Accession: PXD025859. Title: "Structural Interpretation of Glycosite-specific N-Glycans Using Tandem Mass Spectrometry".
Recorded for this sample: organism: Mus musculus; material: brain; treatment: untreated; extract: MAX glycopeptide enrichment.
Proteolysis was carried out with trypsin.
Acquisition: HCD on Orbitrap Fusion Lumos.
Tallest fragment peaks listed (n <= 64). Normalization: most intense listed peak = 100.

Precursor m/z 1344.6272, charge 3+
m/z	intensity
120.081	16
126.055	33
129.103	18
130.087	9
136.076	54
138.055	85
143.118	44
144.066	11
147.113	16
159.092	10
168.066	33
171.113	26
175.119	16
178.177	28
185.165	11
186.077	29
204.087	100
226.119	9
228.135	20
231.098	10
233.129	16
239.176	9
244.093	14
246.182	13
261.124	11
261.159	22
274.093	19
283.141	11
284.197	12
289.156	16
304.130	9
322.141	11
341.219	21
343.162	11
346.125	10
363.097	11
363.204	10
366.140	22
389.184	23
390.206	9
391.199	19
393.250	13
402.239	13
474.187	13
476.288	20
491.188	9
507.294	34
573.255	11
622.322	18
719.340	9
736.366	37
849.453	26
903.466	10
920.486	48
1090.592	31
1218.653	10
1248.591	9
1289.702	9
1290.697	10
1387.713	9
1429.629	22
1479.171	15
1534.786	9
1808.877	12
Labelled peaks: none made
Proposed sequence: not identified
Observed mass: 4030.860 Da